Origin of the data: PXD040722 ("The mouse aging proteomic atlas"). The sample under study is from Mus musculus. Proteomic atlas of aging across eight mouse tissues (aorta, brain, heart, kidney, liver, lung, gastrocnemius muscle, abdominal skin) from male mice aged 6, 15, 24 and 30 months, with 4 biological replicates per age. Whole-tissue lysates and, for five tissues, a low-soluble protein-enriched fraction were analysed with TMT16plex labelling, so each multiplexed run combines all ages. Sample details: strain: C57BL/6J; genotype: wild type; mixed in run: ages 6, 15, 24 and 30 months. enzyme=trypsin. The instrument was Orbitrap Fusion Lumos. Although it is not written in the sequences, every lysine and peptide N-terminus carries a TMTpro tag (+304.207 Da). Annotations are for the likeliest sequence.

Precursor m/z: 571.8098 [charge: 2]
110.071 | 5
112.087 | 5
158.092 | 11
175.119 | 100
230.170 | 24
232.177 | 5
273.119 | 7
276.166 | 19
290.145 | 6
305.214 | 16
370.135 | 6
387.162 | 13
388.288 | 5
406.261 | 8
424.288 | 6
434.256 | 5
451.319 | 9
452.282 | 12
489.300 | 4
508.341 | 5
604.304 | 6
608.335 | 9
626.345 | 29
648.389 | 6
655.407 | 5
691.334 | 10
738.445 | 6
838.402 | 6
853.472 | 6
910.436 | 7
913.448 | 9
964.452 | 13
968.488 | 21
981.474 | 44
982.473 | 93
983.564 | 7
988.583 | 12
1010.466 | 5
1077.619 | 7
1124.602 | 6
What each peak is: 175.119 y1 +R | 290.145 y2 +D | 604.304 y5 +SIN | 691.334 y6 +S | 452.282 b1 +F | 626.345 b3 +SS | 853.472 b5 +IN | 158.092 y1-NH3 | 273.119 y2-NH3 | 387.162 y3-NH3 | 608.335 b3-H2O | 424.288 a1 | 112.087 imm R-NH3 | 305.214 whole tag
ID: FSSINDR
Assignment confidence: 0.99
Modifications: only the fixed ones | Error: -0.2 ppm | Backbone bonds with an ion: 5 of 6 | Protein: Zinc finger ZZ-type and EF-hand domain-containing protein 1 (Zzef1, Q5SSH7) | Position in protein: 1660-1666 | Organism: Mus musculus | Order taken from the database: I4-N5